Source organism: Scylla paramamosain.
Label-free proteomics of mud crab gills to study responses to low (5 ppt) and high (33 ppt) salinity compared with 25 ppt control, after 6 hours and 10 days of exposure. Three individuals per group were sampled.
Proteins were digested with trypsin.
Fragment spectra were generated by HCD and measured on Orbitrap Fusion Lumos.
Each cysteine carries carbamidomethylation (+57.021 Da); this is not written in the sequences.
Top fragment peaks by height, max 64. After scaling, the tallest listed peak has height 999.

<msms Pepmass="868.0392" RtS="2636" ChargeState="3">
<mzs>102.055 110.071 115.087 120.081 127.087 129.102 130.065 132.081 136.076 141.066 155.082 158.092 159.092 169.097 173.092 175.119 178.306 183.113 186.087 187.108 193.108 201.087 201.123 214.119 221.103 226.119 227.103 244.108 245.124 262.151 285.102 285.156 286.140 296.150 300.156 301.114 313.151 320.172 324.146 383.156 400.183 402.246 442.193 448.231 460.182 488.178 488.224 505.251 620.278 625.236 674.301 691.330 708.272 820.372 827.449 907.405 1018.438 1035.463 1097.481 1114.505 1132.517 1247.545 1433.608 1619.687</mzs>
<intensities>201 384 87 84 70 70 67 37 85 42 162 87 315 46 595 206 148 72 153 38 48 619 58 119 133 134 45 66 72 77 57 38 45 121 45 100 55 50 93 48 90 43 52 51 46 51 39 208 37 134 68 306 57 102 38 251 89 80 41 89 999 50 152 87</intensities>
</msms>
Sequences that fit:
* AEVNADVM(+15.99)HWGEDPQSEWGWSR (98%)
Mods: oxidation on M8
Calculated mass: 2601.0979 Da
Error: -0.8 ppm
Bonds covered: 14 of 21
Protein: protein-glutamine gamma-glutamyltransferase (O3P69_015979, A0AAW0T978)
Organism: Scylla paramamosain
Residues the ladder does not order: A1-E2, N4-H9, G11-E12
Fragment annotation: 1132.517: y9; 201.087: b2; 173.092: a2; 110.071: imm. H; 159.092: imm. W; 691.330: y5; 907.405: y7; 505.251: y4; 175.119: y1; 102.055: imm. E; 186.087: internal NA; 1433.608: y12; 226.119: internal PQ; 296.150: internal HW-CO; 214.119: internal VN; 820.372: y6; 301.114: internal NAD; 324.146: internal HW; 400.183: internal VNAD; 1114.505: y9-H2O; 1018.438: y8-NH3; 158.092: y1-NH3; 1619.687: y13; 1035.463: y8; 262.151: y2; 245.124: y2-NH3; 674.301: y5-NH3; 244.108: internal WG; 285.102: internal M(+15.99)H; 313.151: internal PQS; 442.193: internal PQSE; 448.231: y3; 488.178: internal WGED; 1247.545: y10; 460.182: internal SEWG; 286.140: internal ADV; 300.156: b3; 488.224: y4-NH3; 285.156: internal VNA